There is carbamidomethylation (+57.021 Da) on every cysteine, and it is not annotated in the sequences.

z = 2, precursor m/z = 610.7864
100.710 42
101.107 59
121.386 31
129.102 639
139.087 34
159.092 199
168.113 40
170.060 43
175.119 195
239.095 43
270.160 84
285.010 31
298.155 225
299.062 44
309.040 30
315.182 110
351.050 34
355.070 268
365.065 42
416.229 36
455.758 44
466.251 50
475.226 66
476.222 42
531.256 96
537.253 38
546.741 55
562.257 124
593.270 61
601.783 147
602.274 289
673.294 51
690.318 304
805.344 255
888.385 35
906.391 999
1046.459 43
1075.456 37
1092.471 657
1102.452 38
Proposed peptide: KWTDQSGQDR - secure
PTMs: none | Chemical formula: C50H77N17O19 | Monoisotopic mass: 1219.5582 Da | Bonds covered: 7 of 9 | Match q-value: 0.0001 | Neutral mass: 1219.558 Da | Stretches of unproven order: G7-D9
Peak assignments: 101.107 a1; 159.092 W immonium; 175.119 y1; 298.155 b2-17; 315.182 b2; 416.229 b3; 475.226 y4; 531.256 b4; 546.741 y9(2+); 562.257 y5; 601.783 precursor-18(2+); 602.274 precursor-17(2+); 673.294 y6-17; 690.318 y6; 805.344 y7; 888.385 y8-18; 906.391 y8; 1046.459 b9; 1092.471 y9

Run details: Proteins were cut into peptides with trypsin. Spectra were recorded on Orbitrap Exploris 480 using HCD fragmentation.